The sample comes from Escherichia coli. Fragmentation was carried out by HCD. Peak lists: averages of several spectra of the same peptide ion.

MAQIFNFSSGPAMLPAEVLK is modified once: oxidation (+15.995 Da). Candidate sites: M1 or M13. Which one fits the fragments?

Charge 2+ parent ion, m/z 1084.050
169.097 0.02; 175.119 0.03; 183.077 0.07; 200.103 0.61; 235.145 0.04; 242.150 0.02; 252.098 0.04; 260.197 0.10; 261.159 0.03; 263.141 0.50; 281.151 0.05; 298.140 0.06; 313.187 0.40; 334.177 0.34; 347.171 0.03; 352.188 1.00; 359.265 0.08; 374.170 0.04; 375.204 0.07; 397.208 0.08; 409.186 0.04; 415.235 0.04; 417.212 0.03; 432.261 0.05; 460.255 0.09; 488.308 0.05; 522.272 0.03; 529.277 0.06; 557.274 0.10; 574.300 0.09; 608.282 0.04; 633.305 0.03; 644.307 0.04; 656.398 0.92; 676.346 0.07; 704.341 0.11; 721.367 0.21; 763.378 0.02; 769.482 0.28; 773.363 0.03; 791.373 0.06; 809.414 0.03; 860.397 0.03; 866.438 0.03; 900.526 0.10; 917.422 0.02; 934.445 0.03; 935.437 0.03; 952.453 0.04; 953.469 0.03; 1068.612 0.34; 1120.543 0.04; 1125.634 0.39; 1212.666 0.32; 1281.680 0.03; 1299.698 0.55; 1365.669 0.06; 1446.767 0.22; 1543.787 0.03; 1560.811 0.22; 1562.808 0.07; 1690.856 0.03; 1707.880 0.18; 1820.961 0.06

Position of the modification: M1. Written out: M[+15.9949]AQIFNFSSGPAMLPAEVLK. Placement on M1 fits y10 at 1068.612, y11 at 1125.634 and y13 at 1299.698; placement on M13 does not.

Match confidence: high
Fragment assignments: 260.197 = y2, 359.265 = y3, 488.308 = y4, 656.398 = y6, 769.482 = y7, 900.526 = y8, 1068.612 = y10, 1125.634 = y11, 1212.666 = y12, 1299.698 = y13, 1446.767 = y14, 1560.811 = y15, 1707.880 = y16, 1820.961 = y17, 1281.680 = y13-H2O, 1543.787 = y15-NH3, 1690.856 = y16-NH3, 169.097 = int. PA, 200.103 = int. AQ, 242.150 = int. QI, 261.159 = int. IF, 298.140 = int. PAE, 313.187 = int. AQI, 375.204 = int. IFN, 397.208 = int. PAEV, 409.186 = int. FNF, 460.255 = int. AQIF, 522.272 = int. IFNF